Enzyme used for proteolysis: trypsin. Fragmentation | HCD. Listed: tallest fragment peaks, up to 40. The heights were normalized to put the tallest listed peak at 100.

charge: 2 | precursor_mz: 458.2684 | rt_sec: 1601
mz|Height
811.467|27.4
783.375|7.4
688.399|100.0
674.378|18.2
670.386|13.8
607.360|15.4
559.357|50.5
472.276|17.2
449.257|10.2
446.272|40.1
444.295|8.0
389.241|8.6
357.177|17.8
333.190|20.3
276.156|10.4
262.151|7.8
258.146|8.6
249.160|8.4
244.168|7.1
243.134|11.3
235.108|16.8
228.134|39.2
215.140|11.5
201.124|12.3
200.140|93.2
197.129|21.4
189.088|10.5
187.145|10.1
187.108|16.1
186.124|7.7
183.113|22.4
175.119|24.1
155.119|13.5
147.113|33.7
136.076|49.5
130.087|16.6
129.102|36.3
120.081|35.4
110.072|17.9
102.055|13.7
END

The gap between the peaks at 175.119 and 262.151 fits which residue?
The two peaks differ by 87.032; this matches serine (S), residue mass 87.032.

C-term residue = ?
R = arginine.

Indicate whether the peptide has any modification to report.
No, nothing to report.

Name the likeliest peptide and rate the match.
{"NLEILASR": "very high"}

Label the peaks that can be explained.
mz,ion
175.119,y1 +R
262.151,y2 +S
333.190,y3 +A
446.272,y4 +L
559.357,y5 +I
688.399,y6 +E
228.134,b2 +NL
357.177,b3 +E
670.386,y6-18
200.140,a2
449.257,precursor-18^2+
215.140,internal LE-28
243.134,internal LE
102.055,immonium E

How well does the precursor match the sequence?
Using the theoretical m/z of 458.2665, one obtains an error of +4.1 ppm.

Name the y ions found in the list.
y1, y2, y3, y4, y5 and y6.